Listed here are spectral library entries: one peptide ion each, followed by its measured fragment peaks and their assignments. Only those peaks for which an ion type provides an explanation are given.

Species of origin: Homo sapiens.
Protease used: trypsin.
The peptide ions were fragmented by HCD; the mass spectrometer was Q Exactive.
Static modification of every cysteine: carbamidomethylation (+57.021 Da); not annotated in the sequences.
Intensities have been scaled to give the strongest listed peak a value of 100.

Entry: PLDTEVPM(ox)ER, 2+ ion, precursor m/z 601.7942
```
175.120[36%] y(1)
183.150[100%] a(2)
211.145[27%] b(2)
326.174[35%] b(3)
484.254[20%] y(4)-CH4SO
548.253[39%] y(4)
647.325[24%] y(5)
712.369[15%] y(6)-CH4SO
776.367[20%] y(6)
813.414[24%] y(7)-CH4SO
877.416[35%] y(7)
928.444[80%] y(8)-CH4SO
992.439[71%] y(8)
1105.525[31%] y(9)
```
How sure: very likely, 95%

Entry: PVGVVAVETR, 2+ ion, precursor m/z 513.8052
```
169.134[59%] a(2)
175.120[5%] y(1)
197.129[19%] b(2)
254.151[20%] b(3)
256.169[2%] internal-VGV
276.169[9%] y(2)
325.225[10%] a(4)
327.202[3%] internal-GVVA
353.222[9%] b(4)
504.276[5%] y(4)
575.317[20%] y(5)
674.386[34%] y(6)
773.462[8%] y(7)
813.448[2%] y(8)-NH3
830.477[100%] y(8)
929.544[29%] y(9)
```
How sure: near certain, 99%